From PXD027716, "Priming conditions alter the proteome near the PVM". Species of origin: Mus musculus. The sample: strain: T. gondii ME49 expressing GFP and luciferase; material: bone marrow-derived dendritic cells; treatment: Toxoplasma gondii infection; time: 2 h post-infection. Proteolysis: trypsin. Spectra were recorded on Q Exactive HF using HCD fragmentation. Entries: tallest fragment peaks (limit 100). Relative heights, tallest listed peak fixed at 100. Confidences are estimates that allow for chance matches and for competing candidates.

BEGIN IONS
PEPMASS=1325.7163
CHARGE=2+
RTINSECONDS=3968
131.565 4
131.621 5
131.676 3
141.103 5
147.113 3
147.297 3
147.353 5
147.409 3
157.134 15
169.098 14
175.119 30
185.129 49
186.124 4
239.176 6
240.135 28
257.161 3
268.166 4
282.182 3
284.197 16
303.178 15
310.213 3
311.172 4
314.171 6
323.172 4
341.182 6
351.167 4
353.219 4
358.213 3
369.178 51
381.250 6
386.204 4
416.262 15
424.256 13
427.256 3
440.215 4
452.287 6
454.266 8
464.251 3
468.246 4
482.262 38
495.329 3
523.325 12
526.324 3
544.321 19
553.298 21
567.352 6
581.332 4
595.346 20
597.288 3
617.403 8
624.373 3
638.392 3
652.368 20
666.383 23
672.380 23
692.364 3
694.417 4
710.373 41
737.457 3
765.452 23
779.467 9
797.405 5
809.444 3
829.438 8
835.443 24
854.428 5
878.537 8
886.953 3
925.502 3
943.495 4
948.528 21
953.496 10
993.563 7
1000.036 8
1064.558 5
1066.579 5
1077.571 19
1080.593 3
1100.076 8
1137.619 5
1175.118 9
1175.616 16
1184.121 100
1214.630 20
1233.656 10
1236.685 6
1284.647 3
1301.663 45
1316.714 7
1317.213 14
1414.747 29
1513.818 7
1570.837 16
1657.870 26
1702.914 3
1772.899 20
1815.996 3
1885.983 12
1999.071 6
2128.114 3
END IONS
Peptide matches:
- ALVPAAELLDSGVISHELYQQLQR (0.99)
Mass error: +2.0 ppm
Share of listed intensity explained: 78%
Backbone bonds with an ion: 22 of 23
Species: Mus musculus
Order taken from the database: A1-L2
Matched peaks:
| m/z | ion |
|---|---|
| 1184.12 | y21++ |
| 369.18 | internal PAAE |
| 185.13 | b2+ |
| 1301.66 | y10+ |
| 482.26 | internal PAAEL |
| 175.12 | y1+ |
| 1414.75 | y11+ |
| 240.14 | internal PAA |
| 1657.87 | y14+ |
| 835.44 | y6+ |
| 672.38 | y5+ |
| 765.45 | b8+ |
| 948.53 | y7+ |
| 1772.90 | y15+ |
| 652.37 | b7+ |
| 595.35 | internal PAAELL |
| 1214.63 | y9+ |
| 544.32 | y4+ |
| 1077.57 | y8+ |
| 1570.84 | y13+ |
| 284.20 | b3+ |
| 1175.62 | y21-NH3++ |
| 416.26 | y3+ |
| 303.18 | y2+ |
| 157.13 | a2+ |
| 169.10 | internal PA |
| 1317.21 | precursor-NH3++ |
| 523.33 | b6+ |
| 1885.98 | y16+ |
| 1233.66 | y22++ |
| 1175.12 | y21-H2O++ |
| 878.54 | b9+ |
| 829.44 | y14++ |
| 1000.04 | y17++ |
| 1100.08 | y19++ |
| 1316.71 | precursor-H2O++ |
| 993.56 | b10+ |
| 1513.82 | y12+ |
| 452.29 | b5+ |
| 1999.07 | y17+ |
| 381.25 | b4+ |
| 314.17 | internal AEL |
| 1236.69 | b13+ |
| 1137.62 | b12+ |
| 1064.56 | y18++ |
| 141.10 | internal PA-CO |
| 943.50 | y16++ |
| 268.17 | internal VPA |
| 624.37 | a7+ |
| 886.95 | y15++ |
| 495.33 | a6+ |
| 737.46 | a8+ |
| 1080.59 | b11+ |
| 1702.91 | b17+ |
| 427.26 | internal AELL |
| 2128.11 | y18+ |
| 1284.65 | y10-NH3+ |
| 310.21 | internal LVP |
| 1816.00 | b18+ |